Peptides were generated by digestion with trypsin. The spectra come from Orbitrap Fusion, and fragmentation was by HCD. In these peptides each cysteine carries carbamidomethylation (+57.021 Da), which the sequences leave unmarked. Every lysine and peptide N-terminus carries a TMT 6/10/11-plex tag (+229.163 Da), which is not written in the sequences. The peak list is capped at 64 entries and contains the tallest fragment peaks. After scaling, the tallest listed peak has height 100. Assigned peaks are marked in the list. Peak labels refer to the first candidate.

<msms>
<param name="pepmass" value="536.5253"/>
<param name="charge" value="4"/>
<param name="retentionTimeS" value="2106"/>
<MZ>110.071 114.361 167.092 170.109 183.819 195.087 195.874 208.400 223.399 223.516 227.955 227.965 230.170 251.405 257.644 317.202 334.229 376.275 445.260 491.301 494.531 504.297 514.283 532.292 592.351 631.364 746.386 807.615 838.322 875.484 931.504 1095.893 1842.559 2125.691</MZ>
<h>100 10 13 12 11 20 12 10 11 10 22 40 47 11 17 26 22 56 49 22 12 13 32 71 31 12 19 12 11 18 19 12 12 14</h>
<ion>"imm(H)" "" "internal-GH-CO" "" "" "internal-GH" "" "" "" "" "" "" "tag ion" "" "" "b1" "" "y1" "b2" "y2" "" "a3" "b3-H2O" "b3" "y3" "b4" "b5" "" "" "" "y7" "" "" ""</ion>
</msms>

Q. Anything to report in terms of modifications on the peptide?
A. No, none to report.

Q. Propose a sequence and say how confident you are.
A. SQSVDTGNGHGPGQTDK, probability 0.99

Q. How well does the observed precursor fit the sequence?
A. Compared with the calculated m/z (536.5250), the error amounts to +0.6 ppm.